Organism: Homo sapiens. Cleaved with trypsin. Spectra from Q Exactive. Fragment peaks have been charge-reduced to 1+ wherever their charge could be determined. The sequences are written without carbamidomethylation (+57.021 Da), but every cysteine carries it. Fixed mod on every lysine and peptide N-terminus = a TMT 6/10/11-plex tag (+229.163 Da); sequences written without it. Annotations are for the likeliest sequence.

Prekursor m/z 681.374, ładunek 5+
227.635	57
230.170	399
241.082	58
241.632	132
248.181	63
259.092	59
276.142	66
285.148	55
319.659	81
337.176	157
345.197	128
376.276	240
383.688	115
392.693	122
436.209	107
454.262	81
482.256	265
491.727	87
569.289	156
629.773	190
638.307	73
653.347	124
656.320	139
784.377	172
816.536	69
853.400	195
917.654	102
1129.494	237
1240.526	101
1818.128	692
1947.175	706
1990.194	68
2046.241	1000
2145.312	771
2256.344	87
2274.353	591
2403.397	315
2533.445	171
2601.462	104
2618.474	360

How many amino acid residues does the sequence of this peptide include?
Residue count: 22.

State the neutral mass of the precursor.
(m/z − 1.00728) × 5 = 3401.834 Da.

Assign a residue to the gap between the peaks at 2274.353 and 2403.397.
The interval measures 129.044 and matches glutamate (E), residue mass 129.043.

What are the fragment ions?
376.28 y1 | 917.65 y4 | 816.54 y8 2+ | 1818.13 y10 | 1947.18 y11 | 2046.24 y12 | 2145.31 y13 | 2274.35 y14 | 2403.40 y15 | 345.20 b1 | 482.26 b2 | 241.63 b2 2+ | 569.29 b3 | 285.15 b3 2+ | 656.32 b4 | 784.38 b5 | 392.69 b5 2+ | 436.21 b6 2+ | 1129.49 b8 | 629.77 b9 2+ | 2256.34 y14-H2O | 2601.46 y17-H2O | 276.14 b3-H2O 2+ | 638.31 b4-H2O | 319.66 b4-H2O 2+ | 383.69 b5-H2O 2+ | 853.40 b6-H2O | 491.73 b7-H2O 2+ | 1240.53 b9-H2O | 454.26 a2 | 241.08 int. EE-H2O | 259.09 int. EE | 230.17 whole tag

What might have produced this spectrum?
* DHSSQSEEEVVEGEKEVEALKK, 0.99

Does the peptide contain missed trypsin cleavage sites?
Yes, 2; the enzyme did not cut after K15 and K21.

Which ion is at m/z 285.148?
The ion at m/z 285.148 is b3 2+, corresponding to the first 3 residues (DHS), charge 2+.